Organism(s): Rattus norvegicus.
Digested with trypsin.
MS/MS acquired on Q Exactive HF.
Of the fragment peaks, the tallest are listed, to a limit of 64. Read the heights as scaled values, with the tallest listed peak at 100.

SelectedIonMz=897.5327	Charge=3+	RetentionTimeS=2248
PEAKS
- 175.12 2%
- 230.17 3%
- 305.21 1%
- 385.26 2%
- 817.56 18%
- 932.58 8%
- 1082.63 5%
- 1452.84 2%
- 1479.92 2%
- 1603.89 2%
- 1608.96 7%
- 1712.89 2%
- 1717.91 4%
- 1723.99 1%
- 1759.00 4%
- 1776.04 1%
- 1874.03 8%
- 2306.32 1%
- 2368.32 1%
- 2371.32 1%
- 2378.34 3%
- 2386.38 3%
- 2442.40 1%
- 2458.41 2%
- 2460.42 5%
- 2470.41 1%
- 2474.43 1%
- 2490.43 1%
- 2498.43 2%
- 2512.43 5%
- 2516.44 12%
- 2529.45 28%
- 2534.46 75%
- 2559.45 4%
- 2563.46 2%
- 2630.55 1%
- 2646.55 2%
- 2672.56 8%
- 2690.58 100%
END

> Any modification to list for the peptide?
Yes. Modification list: a TMTpro tag on the N-terminus, a TMTpro tag on K2, a TMTpro tag on K6 and a TMTpro tag on K9.

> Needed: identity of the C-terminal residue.
That is arginine (R).

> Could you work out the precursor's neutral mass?
The value is 2689.576 Da, the product of (m/z − 1.00728) and 3.

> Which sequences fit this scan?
{"[TMTpro]-TK[TMTpro]EDEK[TMTpro]DDK[TMTpro]PIR": "99%"}

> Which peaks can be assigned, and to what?
2690.58: prec; 817.56: y4; 1874.03: b8; 932.58: y5; 1608.96: y8; 1082.63: b4; 1759.00: b7; 2386.38: b10-NH3; 175.12: y1; 385.26: y3; 1479.92: y7; 1723.99: y9; 2306.32: b9; 305.21: intact tag

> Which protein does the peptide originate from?
26S proteasome regulatory subunit 7 (Psmc2, Q63347), residues 12 to 23.

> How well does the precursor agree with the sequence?
Computed m/z 897.5325, giving +0.2 ppm error.

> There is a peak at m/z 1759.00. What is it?
m/z 1759.00 is due to b7, that is, the first 7 residues (TKEDEKD), charge 1+.